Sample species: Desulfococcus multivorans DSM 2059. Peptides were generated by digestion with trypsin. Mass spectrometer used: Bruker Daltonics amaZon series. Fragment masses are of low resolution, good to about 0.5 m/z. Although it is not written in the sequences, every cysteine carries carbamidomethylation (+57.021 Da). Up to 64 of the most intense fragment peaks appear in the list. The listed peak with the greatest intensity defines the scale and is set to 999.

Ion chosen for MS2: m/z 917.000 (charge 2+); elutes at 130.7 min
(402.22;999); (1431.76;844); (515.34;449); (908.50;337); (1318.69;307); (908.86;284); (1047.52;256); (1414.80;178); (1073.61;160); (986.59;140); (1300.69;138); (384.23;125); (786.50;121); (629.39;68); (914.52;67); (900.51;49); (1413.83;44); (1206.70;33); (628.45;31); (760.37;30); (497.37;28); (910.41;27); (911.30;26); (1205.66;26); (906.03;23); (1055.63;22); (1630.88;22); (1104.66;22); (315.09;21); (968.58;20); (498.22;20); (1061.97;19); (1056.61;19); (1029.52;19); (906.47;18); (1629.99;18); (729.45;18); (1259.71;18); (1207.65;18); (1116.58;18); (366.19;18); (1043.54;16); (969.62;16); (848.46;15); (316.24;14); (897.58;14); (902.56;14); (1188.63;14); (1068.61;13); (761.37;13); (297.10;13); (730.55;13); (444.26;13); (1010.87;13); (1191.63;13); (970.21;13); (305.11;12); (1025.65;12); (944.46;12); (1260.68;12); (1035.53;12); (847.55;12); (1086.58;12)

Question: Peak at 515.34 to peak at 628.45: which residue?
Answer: The spacing of 113.11 matches leucine or isoleucine (L/I), whose residue mass is 113.08.

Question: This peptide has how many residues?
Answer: It contains 18 residues.

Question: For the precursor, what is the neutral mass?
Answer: 1831.985 Da [(m/z − 1.00728) × 2].

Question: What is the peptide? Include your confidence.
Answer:
1) FIELAGESAEGTLLPTGK	99%

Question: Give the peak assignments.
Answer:
- y4-18, 384.23
- y4, 402.22
- y5-18, 497.37
- y5, 515.34
- y6, 628.45
- y7, 729.45
- b7, 760.37
- b7 M+1, 761.37
- y8, 786.50
- b9-18, 900.51
- parent-17(2+), 908.86
- y10-18, 968.58
- y10, 986.59
- b10, 1047.52
- y11-18, 1055.63
- y11, 1073.61
- b11, 1104.66
- b12, 1205.66
- b13-18, 1300.69
- b13, 1318.69
- b14-18, 1413.83
- b14, 1431.76

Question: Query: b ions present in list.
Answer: b7, b10, b11, b12, b13 and b14.